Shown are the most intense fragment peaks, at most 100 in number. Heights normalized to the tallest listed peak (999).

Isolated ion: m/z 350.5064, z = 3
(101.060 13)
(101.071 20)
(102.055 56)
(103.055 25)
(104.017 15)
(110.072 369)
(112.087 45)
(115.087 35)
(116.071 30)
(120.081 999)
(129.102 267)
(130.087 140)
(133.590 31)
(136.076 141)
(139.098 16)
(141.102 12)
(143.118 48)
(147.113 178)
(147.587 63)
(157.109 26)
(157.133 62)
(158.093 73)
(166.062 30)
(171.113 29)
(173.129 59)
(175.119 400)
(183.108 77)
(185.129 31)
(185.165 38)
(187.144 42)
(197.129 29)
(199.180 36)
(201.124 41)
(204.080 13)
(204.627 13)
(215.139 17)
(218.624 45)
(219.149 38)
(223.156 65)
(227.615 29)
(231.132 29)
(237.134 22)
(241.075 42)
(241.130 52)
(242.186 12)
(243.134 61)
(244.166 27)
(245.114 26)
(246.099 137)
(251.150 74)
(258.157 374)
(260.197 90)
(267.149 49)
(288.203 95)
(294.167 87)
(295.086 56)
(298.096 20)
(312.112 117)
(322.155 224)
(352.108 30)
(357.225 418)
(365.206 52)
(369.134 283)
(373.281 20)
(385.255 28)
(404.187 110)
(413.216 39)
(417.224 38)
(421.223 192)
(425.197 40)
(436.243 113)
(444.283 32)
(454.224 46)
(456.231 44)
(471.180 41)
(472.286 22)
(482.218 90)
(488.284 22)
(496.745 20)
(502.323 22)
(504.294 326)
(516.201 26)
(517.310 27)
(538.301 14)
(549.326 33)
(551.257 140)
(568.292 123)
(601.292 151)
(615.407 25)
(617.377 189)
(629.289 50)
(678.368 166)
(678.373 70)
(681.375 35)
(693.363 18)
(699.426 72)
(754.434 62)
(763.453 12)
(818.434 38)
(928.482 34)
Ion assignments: 120.08 = F immonium, 357.23 = y3-CH4SO, 175.12 = y1, 258.16 = y2-CH4SO, 110.07 = H immonium, 504.29 = y4-CH4SO, 369.13 = b3, 322.16 = y2, 421.22 = y3, 617.38 = y5-CH4SO, 601.29 = a5, 568.29 = y4, 482.22 = b4, 158.09 = y1-NH3, 754.43 = y6-CH4SO, 629.29 = b5, 454.22 = a4, 112.09 = R-NH3 immonium, 425.20 = int(C(pam)HI), 818.43 = y6, 681.38 = y5, 928.48 = y7-CH4SO, 157.11 = y1-H2O, 496.75 = y7²⁺, 204.08 = a2
Suggested sequence: GC(pam)HIFVM(ox)R
Confidence: 0.90
Modifications: propionamide on C2 and oxidation on M7; Mass error: +2.6 ppm; Matched intensity: 54%; Bond coverage: 7 of 7; Taxon: Trypanosoma brucei; Measured neutral mass: 1048.497 Da; Order not fixed by the main ion series: none

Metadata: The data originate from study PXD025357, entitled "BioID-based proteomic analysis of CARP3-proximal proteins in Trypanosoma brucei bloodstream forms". Derived from Trypanosoma brucei. Protein digestion was performed with trypsin. Acquired on Q Exactive. Peaks come from MaxQuant's processed lists, in which most multiply charged fragments are given as 1+.